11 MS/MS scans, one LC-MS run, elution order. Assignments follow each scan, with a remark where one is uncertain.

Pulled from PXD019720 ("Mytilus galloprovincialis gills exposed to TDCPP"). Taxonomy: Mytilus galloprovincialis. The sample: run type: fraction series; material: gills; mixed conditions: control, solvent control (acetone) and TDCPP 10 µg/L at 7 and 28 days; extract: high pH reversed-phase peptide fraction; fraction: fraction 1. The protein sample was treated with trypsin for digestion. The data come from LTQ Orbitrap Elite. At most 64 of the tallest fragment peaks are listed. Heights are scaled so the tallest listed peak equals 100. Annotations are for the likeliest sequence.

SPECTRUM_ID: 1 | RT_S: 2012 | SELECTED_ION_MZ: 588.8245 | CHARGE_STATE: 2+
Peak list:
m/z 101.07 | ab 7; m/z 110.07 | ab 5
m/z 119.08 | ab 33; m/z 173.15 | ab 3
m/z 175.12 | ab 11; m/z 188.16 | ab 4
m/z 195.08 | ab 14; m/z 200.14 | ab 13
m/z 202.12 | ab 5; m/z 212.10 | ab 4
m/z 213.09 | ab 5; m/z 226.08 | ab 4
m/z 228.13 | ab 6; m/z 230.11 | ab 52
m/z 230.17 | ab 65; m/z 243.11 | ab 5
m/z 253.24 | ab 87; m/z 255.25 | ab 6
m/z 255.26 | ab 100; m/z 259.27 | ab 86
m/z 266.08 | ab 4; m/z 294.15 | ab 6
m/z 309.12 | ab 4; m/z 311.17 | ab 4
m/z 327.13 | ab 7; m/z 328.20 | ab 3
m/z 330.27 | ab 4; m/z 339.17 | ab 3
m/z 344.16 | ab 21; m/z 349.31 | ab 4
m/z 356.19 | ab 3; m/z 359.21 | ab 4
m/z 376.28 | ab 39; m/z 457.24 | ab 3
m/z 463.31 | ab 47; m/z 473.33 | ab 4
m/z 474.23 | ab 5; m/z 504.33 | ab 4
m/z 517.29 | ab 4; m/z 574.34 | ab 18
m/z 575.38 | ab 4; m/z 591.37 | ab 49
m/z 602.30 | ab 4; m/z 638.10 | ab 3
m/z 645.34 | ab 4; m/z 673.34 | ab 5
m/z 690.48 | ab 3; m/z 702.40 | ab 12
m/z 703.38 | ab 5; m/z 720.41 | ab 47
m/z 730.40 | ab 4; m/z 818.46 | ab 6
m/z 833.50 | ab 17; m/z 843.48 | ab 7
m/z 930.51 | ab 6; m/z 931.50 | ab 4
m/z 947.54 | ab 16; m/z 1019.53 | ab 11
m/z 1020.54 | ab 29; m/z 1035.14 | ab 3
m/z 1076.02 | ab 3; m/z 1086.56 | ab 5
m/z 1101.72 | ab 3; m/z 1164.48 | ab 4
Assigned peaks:
y1	376.28
y2	463.31
y3	591.37
y4	720.41
y5	833.50
y6	947.54
b2	230.11
b3	344.16
b4	457.24
y3-NH3	574.34
y4-H2O	702.40
y4-NH3	703.38
y6-NH3	930.51
b2-H2O	212.10
b2-NH3	213.09
b3-NH3	327.13
a2	202.12
internal-QNL	356.19
imm(Q)	101.07
intact tag	230.17
Assignment: TQNLEQSK(tmt)
Reliability: 99%
Mods: a TMT 6/10/11-plex tag on K8
Chemical formula: C46[13C]4H86N13[15N]O18
Error: -0.4 ppm
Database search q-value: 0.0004
Precursor neutral mass: 1175.634 Da
Residues the ladder does not order: T1-Q2

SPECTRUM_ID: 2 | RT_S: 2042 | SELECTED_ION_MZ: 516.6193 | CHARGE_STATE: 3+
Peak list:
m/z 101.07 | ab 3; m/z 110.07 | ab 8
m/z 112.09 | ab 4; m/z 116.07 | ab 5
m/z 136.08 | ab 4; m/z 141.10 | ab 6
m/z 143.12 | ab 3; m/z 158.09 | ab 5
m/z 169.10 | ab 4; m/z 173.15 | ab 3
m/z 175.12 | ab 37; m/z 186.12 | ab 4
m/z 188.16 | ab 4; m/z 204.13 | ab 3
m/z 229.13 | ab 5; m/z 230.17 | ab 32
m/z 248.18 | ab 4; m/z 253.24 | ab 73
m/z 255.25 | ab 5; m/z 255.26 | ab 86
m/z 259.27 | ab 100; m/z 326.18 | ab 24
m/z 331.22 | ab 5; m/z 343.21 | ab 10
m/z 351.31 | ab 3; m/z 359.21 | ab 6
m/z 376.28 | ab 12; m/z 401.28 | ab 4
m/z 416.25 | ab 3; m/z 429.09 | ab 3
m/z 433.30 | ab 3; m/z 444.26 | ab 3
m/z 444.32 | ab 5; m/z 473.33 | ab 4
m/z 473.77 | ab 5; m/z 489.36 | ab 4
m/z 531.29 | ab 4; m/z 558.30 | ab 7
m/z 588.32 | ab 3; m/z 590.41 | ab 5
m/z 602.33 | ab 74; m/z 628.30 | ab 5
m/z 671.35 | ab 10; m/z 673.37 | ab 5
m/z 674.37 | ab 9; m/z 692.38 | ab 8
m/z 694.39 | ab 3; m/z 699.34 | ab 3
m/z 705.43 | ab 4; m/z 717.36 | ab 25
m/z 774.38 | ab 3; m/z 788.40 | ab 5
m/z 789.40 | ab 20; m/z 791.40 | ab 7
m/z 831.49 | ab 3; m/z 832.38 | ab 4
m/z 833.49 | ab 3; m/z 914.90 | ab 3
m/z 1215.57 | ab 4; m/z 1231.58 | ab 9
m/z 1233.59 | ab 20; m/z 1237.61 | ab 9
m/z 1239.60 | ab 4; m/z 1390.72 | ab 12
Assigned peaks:
y1	175.12
y3	343.21
y4	444.26
y5	531.29
y6	602.33
y7	717.36
y8	832.38
b1	359.21
b3	831.49
b3++	416.25
b4++	473.77
y1-NH3	158.09
y2-NH3	229.13
y3-NH3	326.18
y7-H2O	699.34
a1	331.22
internal-K(tmt)DN(deam)	588.32
imm(R-NH3)	112.09
intact tag	230.17
Assignment: (tmt)-EK(tmt)DN(deam)ASTPAR
Reliability: 99%
Mods: a TMT 6/10/11-plex tag on the N-terminus, a TMT 6/10/11-plex tag on K2 and deamidation on N4
Chemical formula: C59[13C]8H112N16[15N]2O23
Error: +0.3 ppm
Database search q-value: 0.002
Precursor neutral mass: 1546.836 Da
Residues the ladder does not order: P8-A9

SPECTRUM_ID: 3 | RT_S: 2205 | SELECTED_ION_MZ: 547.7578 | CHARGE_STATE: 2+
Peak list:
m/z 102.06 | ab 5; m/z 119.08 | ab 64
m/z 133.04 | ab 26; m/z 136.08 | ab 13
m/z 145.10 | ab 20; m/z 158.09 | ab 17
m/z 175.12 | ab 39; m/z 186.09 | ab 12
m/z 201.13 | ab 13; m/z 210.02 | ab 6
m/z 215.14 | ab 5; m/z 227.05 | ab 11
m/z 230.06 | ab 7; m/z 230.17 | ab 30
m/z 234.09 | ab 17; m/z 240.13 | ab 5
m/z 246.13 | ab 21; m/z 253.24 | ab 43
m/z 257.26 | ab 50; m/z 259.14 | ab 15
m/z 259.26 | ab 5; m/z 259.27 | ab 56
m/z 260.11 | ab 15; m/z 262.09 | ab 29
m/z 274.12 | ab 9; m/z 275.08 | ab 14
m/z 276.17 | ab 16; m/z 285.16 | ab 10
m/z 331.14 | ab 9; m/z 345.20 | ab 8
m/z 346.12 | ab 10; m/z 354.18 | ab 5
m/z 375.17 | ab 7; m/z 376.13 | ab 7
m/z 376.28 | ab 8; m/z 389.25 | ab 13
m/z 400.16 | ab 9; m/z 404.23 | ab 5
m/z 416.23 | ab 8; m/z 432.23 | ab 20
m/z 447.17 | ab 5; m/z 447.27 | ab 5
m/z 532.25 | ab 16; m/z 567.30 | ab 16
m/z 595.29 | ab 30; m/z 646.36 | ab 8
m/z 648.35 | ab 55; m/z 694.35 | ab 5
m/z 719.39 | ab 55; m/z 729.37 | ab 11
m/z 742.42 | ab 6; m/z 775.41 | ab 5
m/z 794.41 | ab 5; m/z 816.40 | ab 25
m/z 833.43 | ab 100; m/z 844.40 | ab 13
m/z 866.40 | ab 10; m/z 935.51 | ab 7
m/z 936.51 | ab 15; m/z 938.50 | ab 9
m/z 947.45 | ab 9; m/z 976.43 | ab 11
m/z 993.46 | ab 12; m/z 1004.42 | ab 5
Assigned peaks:
y1	175.12
y2	276.17
y3	389.25
y5	648.35
y6	719.39
y7	833.43
y8	993.46
b2	262.09
b3	376.13
b4	447.17
y1-NH3	158.09
y2-NH3	259.14
y4-NH3	532.25
y7-NH3	816.40
y8-NH3	976.43
a2	234.09
internal-NAV	285.16
internal-AVC(cam)	331.14
internal-C(cam)NA	346.12
internal-C(cam)IT	375.17
imm(C(cam))	133.04
Assignment: TC(cam)NAVC(cam)ITR
Reliability: 99%
Mods: carbamidomethylation on C2 and carbamidomethylation on C6
Chemical formula: C42H75N15O15S2
Error: +0.2 ppm
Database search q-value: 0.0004
Precursor neutral mass: 1093.501 Da
Residues the ladder does not order: V5-C6

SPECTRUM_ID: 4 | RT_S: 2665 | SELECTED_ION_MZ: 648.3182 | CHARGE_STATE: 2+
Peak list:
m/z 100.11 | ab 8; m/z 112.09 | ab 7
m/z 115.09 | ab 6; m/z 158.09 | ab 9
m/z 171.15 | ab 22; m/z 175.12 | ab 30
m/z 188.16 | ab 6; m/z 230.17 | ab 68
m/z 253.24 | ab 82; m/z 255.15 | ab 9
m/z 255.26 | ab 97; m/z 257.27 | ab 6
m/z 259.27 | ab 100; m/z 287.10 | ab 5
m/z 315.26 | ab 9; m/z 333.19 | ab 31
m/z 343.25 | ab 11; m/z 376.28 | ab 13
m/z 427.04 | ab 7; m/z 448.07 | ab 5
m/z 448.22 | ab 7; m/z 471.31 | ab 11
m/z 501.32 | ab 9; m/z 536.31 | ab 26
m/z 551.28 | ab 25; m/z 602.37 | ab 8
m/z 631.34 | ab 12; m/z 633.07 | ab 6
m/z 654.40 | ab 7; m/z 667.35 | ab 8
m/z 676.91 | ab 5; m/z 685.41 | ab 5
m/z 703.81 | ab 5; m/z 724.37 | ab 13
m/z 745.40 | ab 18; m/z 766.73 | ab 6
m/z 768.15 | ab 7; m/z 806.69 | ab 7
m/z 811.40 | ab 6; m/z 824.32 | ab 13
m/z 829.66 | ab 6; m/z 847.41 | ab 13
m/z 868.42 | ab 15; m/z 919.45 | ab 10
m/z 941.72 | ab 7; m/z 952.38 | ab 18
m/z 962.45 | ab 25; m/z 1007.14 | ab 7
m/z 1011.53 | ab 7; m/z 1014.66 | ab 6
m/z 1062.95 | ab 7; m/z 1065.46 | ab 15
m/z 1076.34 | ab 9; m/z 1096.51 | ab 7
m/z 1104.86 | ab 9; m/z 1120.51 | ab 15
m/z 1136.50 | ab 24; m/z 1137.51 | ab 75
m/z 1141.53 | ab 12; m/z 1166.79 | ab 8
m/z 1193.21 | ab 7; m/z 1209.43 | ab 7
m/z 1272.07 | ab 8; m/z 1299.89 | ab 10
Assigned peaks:
y1	175.12
y3	333.19
y4	448.22
y7	824.32
y8	952.38
b1	343.25
b2	471.31
b3	631.34
b5	847.41
b6	962.45
b8	1120.51
y1-NH3	158.09
a1	315.26
imm(R-NH3)	112.09
intact tag	230.17
Assignment: (tmt)-LQC(cam)SEDASR with an M+1 precursor
Reliability: 98%
Mods: a TMT 6/10/11-plex tag on the N-terminus and carbamidomethylation on C3
Chemical formula: C48[13C]4H88N15[15N]O20S
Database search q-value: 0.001
Precursor neutral mass: 1294.622 Da (M+1 peak)
Residues the ladder does not order: S4-E5, A7-S8

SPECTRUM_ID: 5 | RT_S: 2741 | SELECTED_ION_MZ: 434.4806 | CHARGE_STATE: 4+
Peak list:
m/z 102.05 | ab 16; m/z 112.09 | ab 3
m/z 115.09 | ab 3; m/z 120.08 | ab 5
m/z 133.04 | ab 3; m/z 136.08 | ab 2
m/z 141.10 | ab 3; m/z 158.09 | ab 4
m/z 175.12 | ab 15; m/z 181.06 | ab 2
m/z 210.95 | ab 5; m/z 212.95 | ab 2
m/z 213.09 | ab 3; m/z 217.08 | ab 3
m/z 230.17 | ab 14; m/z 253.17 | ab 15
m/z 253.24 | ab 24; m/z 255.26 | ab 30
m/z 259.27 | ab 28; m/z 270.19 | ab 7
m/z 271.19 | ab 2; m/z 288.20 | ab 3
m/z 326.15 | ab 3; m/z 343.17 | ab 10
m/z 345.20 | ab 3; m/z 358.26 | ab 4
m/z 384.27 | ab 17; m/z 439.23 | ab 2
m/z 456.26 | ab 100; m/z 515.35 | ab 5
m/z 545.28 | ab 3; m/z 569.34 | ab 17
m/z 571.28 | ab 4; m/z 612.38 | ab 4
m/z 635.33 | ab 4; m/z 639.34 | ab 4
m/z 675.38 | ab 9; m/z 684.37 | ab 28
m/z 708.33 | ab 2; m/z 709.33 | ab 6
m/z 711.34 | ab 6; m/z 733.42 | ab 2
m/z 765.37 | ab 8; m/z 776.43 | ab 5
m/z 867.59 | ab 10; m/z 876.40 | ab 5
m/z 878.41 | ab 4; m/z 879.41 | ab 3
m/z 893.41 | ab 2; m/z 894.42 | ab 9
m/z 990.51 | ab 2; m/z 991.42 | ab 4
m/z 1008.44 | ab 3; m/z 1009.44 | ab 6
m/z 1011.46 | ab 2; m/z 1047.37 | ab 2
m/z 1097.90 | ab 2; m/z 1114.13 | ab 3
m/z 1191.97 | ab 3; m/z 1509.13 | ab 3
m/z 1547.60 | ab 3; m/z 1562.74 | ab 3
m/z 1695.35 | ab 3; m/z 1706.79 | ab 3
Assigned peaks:
y1	175.12
b2	270.19
b4	456.26
b5	569.34
b6	684.37
y1-NH3	158.09
y2-NH3	515.35
y3-NH3	675.38
y4-NH3	776.43
b2-NH3	253.17
b4-NH3	439.23
internal-RAD	343.17
imm(E)	102.05
imm(R-NH3)	112.09
imm(C(cam))	133.04
intact tag	230.17
Assignment: IRADLDEETC(cam)K(tmt)R
Reliability: 85%
Mods: carbamidomethylation on C10 and a TMT 6/10/11-plex tag on K11
Chemical formula: C68[13C]4H124N21[15N]O25S
Error: -0.0 ppm
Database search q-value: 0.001
Precursor neutral mass: 1733.893 Da
Residues the ladder does not order: I1-R2, A3-D4, E7-K11

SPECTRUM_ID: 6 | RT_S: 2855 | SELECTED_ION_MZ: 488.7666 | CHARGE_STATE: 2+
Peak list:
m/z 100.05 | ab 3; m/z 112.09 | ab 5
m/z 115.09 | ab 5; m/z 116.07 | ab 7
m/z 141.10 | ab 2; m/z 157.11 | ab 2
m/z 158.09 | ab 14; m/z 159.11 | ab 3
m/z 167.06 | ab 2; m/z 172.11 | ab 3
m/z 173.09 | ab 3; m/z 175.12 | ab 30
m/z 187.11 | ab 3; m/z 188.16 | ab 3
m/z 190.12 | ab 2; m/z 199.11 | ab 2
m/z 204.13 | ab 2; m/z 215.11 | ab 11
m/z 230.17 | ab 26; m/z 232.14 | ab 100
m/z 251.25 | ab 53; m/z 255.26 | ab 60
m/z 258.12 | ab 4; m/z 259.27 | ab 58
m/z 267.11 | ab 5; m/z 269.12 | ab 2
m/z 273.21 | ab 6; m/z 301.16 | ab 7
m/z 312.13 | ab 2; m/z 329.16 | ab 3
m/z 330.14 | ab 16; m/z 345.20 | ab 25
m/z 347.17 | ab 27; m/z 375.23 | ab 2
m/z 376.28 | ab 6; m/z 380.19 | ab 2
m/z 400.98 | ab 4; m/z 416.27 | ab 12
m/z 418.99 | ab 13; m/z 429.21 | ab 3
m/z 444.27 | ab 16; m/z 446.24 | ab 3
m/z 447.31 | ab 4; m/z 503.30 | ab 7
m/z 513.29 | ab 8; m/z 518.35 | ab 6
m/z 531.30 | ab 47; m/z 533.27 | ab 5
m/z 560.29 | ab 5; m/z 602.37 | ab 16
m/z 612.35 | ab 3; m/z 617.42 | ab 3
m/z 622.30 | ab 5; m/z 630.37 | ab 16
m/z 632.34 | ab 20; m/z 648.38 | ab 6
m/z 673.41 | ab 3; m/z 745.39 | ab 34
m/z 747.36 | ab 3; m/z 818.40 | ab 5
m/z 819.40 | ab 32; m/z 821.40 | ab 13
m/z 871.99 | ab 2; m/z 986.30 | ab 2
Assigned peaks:
y1	175.12
y2	232.14
y3	347.17
y4	446.24
y5	533.27
y6	632.34
b1	345.20
b2	444.27
b3	531.30
b4	630.37
b5	745.39
y1-H2O	157.11
y1-NH3	158.09
y2-NH3	215.11
y3-H2O	329.16
y3-NH3	330.14
y4-NH3	429.21
b3-H2O	513.29
b4-H2O	612.35
a2	416.27
a3	503.30
a4	602.37
internal-VS-CO	159.11
internal-VS	187.11
imm(R-NH3)	112.09
intact tag	230.17
Assignment: (tmt)-DVSVN(deam)GR
Reliability: 99%
Mods: a TMT 6/10/11-plex tag on the N-terminus and deamidation on N5
Chemical formula: C37[13C]4H70N11[15N]O15
Error: -0.2 ppm
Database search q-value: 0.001
Precursor neutral mass: 975.519 Da
Residues the ladder does not order: none

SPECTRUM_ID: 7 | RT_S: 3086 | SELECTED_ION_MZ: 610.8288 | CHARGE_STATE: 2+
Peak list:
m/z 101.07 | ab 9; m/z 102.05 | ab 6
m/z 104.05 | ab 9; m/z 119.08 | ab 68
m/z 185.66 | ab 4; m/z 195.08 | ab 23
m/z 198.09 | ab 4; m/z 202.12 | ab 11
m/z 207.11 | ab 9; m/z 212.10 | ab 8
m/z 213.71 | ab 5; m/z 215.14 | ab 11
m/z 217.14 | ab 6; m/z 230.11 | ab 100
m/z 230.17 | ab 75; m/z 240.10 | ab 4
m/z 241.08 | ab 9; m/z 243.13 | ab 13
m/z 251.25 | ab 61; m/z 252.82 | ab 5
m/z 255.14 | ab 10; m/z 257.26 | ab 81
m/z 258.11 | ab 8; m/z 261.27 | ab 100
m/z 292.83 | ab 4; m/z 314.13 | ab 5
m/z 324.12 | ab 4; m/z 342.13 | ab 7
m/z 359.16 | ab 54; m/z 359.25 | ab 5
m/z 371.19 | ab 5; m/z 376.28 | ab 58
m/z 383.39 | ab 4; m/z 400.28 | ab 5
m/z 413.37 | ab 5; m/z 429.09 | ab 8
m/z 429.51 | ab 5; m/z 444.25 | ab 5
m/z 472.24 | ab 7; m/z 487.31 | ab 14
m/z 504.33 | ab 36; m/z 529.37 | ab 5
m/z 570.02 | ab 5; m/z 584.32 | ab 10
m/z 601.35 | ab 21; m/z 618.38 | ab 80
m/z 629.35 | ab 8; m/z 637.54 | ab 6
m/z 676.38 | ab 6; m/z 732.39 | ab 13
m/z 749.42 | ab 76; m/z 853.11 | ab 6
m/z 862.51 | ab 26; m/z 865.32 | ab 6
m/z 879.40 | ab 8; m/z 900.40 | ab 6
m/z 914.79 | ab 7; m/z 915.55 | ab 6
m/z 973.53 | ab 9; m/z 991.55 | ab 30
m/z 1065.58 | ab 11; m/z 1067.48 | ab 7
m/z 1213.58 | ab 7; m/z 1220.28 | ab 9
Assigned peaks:
y1	376.28
y2	504.33
y3	618.38
y4	749.42
y5	862.51
y6	991.55
b2	230.11
b3	359.16
b4	472.24
y1-NH3	359.25
y2-NH3	487.31
y3-NH3	601.35
y4-NH3	732.39
y6-H2O	973.53
b2-H2O	212.10
b3-NH3	342.13
a2	202.12
internal-EL-CO	215.14
internal-QE-H2O	240.10
internal-EL	243.13
internal-QE	258.11
internal-QEL	371.19
imm(Q)	101.07
imm(E)	102.05
imm(M)	104.05
intact tag	230.17
Assignment: TQELMNQK(tmt)
Reliability: 99%
Mods: a TMT 6/10/11-plex tag on K8
Chemical formula: C48[13C]4H90N13[15N]O17S
Error: -0.3 ppm
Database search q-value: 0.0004
Precursor neutral mass: 1219.643 Da
Residues the ladder does not order: T1-Q2

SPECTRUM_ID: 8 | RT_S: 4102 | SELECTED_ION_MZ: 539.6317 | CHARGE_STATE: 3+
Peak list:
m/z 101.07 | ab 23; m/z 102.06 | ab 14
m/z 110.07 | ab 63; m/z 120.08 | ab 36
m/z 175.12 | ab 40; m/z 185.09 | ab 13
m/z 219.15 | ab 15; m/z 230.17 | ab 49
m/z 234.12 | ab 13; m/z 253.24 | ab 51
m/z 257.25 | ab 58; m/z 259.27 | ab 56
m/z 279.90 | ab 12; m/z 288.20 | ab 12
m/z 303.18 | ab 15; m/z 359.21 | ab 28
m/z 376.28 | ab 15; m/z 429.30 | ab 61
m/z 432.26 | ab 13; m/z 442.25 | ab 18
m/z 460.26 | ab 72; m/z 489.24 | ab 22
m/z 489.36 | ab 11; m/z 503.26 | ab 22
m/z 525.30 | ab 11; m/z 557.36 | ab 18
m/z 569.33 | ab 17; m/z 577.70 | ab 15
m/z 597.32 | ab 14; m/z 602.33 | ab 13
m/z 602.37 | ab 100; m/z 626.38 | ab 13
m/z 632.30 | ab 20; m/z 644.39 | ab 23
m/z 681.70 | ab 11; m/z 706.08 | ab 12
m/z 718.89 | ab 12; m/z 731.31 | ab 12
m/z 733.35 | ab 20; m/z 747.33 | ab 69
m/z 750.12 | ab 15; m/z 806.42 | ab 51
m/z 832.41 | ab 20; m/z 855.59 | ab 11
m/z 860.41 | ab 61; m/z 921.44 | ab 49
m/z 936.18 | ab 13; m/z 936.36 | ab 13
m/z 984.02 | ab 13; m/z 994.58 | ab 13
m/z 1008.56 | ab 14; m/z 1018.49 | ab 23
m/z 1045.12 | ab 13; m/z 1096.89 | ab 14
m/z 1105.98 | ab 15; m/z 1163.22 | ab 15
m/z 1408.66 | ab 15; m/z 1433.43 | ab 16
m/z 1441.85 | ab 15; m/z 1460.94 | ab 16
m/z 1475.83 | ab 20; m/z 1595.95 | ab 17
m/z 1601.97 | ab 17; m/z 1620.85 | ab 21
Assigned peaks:
y1	175.12
y2	303.18
y4	503.26
y5	632.30
y6	747.33
y7	860.41
b2	429.30
b3	557.36
b4	644.39
b4-H2O	626.38
imm(Q)	101.07
imm(E)	102.06
intact tag	230.17
Assignment: K(tmt)AQSLIDEAEQR
Reliability: 99%
Mods: a TMT 6/10/11-plex tag on K1
Chemical formula: C65[13C]4H118N19[15N]O24
Error: +0.0 ppm
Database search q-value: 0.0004
Precursor neutral mass: 1615.873 Da
Residues the ladder does not order: K1-A2, A9-E10

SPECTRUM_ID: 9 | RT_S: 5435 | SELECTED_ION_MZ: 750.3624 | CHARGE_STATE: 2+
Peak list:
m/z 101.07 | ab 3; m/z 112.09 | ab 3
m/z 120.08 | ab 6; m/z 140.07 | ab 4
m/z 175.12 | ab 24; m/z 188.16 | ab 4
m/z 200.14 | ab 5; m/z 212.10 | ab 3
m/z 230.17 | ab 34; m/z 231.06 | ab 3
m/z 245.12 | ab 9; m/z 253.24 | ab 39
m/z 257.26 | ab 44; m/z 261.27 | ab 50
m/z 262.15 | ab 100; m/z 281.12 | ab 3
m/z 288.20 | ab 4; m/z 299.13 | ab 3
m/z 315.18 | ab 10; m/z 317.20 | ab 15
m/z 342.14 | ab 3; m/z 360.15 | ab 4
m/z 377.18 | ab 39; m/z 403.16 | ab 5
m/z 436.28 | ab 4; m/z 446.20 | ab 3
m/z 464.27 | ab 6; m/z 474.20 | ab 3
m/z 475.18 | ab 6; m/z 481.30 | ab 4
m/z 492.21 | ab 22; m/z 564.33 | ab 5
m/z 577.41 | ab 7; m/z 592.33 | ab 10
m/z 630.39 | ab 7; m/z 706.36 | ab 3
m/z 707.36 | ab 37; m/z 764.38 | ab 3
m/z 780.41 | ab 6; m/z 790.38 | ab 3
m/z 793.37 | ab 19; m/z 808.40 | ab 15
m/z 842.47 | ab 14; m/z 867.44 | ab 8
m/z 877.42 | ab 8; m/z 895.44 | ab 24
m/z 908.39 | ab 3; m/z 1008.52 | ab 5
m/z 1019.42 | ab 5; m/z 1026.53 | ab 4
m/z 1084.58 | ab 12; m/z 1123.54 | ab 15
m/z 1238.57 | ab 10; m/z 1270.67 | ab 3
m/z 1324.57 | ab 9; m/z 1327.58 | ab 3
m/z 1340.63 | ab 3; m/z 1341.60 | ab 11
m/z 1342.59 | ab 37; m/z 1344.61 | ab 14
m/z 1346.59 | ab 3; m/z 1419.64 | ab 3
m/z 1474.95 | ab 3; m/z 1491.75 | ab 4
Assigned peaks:
y1	175.12
y2	262.15
y3	377.18
y4	492.21
y7	793.37
y8	908.39
b1	317.20
b2	464.27
b3	592.33
b4	707.36
b5	808.40
b6	895.44
b7	1008.52
b8	1123.54
b9	1238.57
y2-NH3	245.12
y3-NH3	360.15
y4-H2O	474.20
y4-NH3	475.18
y9-NH3	1019.42
b6-H2O	877.42
a2	436.28
a3	564.33
a5	780.41
a6	867.44
internal-N(deam)D	231.06
imm(Q)	101.07
imm(R-NH3)	112.09
imm(F)	120.08
intact tag	230.17
Assignment: (tmt)-SFQDTSLN(deam)DSR
Reliability: 99%
Mods: a TMT 6/10/11-plex tag on the N-terminus and deamidation on N8
Chemical formula: C59[13C]4H99N16[15N]O25
Error: -0.0 ppm
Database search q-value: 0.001
Precursor neutral mass: 1498.710 Da
Residues the ladder does not order: none

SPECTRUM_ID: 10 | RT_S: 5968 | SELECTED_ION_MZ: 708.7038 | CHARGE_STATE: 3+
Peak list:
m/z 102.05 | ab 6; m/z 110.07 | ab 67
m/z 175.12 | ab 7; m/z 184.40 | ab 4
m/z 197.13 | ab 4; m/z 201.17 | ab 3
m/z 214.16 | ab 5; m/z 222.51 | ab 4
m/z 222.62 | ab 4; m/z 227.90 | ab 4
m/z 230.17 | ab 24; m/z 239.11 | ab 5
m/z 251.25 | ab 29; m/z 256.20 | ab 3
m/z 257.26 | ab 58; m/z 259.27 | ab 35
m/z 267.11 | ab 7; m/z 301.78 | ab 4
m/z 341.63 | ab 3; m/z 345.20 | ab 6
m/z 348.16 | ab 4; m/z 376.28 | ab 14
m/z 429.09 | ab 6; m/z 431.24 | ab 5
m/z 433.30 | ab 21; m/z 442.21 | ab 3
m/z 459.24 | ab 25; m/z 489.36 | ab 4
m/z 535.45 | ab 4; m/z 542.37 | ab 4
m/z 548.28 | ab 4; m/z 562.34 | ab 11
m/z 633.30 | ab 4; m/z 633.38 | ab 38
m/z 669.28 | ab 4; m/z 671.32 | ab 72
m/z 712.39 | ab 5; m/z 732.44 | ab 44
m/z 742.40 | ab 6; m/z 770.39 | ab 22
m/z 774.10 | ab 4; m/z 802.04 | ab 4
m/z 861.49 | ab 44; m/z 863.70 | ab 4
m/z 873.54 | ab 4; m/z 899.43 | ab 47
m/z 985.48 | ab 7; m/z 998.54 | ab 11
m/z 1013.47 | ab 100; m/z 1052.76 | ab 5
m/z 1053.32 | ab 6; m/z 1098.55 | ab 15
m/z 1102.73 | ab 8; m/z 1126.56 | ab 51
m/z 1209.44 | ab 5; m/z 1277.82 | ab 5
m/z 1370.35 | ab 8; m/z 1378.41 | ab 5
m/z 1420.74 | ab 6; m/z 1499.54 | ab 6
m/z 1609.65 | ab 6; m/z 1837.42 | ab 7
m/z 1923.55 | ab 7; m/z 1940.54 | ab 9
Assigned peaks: none made
Assignment: none found
Precursor neutral mass: 2123.090 Da

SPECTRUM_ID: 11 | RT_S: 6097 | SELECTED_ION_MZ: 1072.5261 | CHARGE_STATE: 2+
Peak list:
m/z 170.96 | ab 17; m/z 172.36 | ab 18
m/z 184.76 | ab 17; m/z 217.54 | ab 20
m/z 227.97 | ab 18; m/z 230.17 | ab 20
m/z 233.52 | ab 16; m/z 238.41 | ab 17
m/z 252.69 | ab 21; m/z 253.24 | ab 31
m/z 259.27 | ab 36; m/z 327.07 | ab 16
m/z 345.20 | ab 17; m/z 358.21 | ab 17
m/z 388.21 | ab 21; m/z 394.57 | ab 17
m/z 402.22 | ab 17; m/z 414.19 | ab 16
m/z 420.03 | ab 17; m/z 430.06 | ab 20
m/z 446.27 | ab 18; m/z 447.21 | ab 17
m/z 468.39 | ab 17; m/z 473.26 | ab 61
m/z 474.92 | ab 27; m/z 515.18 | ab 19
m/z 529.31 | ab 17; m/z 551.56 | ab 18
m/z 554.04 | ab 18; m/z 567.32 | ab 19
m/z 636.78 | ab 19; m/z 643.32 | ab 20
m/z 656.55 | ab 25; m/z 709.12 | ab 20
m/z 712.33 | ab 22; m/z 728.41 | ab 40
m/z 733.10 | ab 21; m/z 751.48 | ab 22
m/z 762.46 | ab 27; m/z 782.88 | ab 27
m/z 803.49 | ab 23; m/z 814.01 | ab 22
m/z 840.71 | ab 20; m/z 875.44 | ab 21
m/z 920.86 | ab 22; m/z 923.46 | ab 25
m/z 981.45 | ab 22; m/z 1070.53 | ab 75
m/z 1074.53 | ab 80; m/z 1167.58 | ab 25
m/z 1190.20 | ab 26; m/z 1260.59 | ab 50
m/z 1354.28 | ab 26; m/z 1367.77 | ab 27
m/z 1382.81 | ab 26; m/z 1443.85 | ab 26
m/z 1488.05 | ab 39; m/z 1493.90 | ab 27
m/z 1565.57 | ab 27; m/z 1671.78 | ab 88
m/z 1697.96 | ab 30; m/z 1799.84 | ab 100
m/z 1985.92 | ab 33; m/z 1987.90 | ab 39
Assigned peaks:
y10	1074.53
y12	1260.59
y16	1671.78
y18	1799.84
b1	345.20
b2	402.22
b3	473.26
b5	643.32
b9	1070.53
intact tag	230.17
Assignment: (tmt)-DGAP(ox)GLQGEP(ox)GLP(ox)GEYGPR
Reliability: 35%
Precursor neutral mass: 2143.038 Da